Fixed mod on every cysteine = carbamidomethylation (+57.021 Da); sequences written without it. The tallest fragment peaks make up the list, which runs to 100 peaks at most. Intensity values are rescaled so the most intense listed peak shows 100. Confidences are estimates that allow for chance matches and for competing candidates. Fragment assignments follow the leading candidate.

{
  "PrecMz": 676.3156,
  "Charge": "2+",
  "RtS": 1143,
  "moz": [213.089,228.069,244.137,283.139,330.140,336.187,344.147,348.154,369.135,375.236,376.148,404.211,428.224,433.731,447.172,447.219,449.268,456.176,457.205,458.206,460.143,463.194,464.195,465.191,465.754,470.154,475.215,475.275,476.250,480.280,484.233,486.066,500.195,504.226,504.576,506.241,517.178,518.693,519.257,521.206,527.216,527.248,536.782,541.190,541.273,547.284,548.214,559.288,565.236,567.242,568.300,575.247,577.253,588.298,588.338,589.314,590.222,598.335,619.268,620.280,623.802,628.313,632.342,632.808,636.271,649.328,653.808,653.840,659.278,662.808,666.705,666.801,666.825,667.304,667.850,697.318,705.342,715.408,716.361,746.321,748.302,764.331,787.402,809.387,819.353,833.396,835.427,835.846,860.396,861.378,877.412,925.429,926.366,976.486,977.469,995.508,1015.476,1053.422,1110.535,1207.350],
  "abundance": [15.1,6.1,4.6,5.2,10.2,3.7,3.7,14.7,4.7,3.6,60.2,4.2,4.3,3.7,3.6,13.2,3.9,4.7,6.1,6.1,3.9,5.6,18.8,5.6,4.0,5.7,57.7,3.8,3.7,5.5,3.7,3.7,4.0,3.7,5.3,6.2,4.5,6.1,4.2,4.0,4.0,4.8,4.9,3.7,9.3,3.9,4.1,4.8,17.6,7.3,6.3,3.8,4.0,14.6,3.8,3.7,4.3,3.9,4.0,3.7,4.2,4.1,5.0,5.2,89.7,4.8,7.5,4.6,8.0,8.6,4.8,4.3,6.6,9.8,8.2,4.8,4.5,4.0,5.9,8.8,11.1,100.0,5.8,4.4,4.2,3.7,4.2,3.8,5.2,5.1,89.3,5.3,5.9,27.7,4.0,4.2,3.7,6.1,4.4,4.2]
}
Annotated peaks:
b2: 213.089
a3: 348.154
b3: 376.148
a4: 447.219
b4-H2O: 457.205
y3: 464.195
b4: 475.215
y4-NH3: 548.214
y4: 565.236
b5: 588.298
y5: 636.271
precursor-H2O²⁺: 667.304
b6: 716.361
y6-H2O: 746.321
y6: 764.331
b7: 787.402
y7-NH3: 860.396
y7: 877.412
y8: 976.486
Proposed sequence: (+26)-EGYVLQATCER
Est. probability: 0.90
Calculated mass: 1350.6238 Da; Explained intensity: 59%; Bonds covered: 7 of 10; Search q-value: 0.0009; Source protein: Myosin phosphatase Rho-interacting protein (MPRIP, Q6WCQ1); Organism: Homo sapiens

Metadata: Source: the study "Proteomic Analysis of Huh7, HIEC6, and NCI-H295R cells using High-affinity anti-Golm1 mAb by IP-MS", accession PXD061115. The sample analysed here came from Homo sapiens. Sample conditions: strain: HIEC-6; treatment: anti-Golm1 (GP73) antibody pull-down; extract: immunoprecipitation. The proteins were cleaved with trypsin. The data come from Bruker Daltonics timsTOF series.